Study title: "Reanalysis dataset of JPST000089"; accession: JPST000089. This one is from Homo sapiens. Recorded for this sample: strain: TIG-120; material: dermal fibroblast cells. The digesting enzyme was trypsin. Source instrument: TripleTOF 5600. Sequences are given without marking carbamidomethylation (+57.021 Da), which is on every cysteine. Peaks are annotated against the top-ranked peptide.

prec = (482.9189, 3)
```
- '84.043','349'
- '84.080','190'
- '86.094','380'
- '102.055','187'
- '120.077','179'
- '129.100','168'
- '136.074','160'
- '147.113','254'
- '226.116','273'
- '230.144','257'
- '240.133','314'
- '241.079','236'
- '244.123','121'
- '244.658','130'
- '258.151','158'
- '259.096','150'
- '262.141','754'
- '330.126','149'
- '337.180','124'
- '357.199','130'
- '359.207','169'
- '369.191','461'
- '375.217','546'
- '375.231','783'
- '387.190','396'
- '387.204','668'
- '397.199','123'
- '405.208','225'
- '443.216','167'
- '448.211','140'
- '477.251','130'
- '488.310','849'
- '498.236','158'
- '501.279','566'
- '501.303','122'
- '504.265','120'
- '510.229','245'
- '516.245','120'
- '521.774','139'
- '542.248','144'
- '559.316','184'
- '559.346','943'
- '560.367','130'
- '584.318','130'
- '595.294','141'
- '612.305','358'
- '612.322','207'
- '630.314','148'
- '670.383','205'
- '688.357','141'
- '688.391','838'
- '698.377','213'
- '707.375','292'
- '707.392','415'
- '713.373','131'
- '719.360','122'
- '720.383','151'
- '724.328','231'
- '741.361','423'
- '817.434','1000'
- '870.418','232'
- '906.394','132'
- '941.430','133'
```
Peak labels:
* 147.113 = y1 +K
* 262.141 = y2 +D
* 375.217 = y3 +I
* 488.310 = y4 +I
* 244.658 = y4^2
* 559.346 = y5 +A
* 688.391 = y6 +E
* 817.434 = y7 +E
* 521.774 = y9^2 +PQ
* 405.208 = b3 +EKF
* 630.314 = b5 +PQ
* 670.383 = y6-H2O
* 240.133 = b2-H2O
* 387.204 = b3-H2O
* 612.322 = b5-H2O
* 741.361 = b6-H2O
* 941.430 = b8-H2O
* 584.318 = b10-H2O^2
* 102.055 = a1
* 477.251 = parent-NH3^3
* 443.216 = internal EEAI
* 84.080 = imm(K-NH3)
* 86.094 = imm(L/I)
Peptide: EKFPQEEAIIDK (prob. 0.99)
PTMs: none
Molecular formula: C65H103N15O22
Theoretical neutral mass: 1445.7402 Da
Mass error: -3.7 ppm
Explained intensity: 50%
From protein: All-trans-retinol 13,14-reductase (RETSAT, Q6NUM9)
Measured neutral mass: 1445.735 Da
Order not shown by the fragments: E1-F3, P4-Q5